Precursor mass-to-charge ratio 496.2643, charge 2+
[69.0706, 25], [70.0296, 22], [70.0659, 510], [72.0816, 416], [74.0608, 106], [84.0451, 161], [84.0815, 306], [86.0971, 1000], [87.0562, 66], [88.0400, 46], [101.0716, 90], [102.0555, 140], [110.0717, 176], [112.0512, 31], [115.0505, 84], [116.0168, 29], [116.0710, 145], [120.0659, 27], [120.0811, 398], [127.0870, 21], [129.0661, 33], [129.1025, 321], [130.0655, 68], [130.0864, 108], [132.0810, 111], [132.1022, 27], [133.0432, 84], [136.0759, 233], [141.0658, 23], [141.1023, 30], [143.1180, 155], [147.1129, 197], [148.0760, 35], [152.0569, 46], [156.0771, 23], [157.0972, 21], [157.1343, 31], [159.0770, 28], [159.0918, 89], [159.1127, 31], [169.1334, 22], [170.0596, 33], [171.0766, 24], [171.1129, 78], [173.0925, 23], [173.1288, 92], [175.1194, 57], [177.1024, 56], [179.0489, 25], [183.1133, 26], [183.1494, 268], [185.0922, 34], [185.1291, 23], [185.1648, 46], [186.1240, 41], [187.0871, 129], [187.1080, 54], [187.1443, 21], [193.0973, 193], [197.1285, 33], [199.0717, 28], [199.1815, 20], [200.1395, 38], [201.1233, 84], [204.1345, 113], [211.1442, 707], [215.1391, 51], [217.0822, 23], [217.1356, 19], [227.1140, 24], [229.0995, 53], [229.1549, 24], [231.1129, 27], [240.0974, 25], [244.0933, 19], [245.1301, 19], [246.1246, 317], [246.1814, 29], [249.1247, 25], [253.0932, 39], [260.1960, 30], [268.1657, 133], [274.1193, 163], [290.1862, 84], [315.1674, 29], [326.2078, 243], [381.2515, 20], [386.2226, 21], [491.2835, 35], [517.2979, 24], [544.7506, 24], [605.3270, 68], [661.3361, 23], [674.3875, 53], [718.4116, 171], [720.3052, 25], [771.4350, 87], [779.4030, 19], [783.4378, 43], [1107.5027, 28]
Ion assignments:
* 86.0971 = immonium L/I
* 129.1025 = y1-H2O
* 246.1246 = a2
* 84.0815 = immonium K-NH3
* 147.1129 = y1
* 718.4116 = y7
* 274.1193 = b2
* 130.0864 = y1-NH3
* 159.0918 = immonium W
* 605.3270 = y6
* 87.0562 = immonium N
* 491.2835 = y5
* 260.1960 = y2
* 315.1674 = int LNS
Peptide candidates: {"SWLNSGSLK": 0.99}
PTMs: none; Error: +0.6 ppm; Share of listed intensity explained: 30%; Backbone bonds with an ion: 5 of 8; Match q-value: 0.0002; Protein match: Glycosyltransferase 8 domain-containing protein 1 (Glt8d1, Q6NSU3); Position in protein: 111-119; Species: Mus musculus; Measured neutral mass: 990.514 Da; Order taken from the database: S1-W2, S5-S7

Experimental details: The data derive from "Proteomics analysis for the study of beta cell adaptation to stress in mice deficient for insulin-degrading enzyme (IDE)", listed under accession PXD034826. Organism(s): Mus musculus. Experimental condition: strain: NOD; material: pancreatic islets. The peptides come from proteins digested with trypsin. Tandem mass spectra were obtained on timsTOF. The software merged each recognised isotope cluster into one peak at charge 1.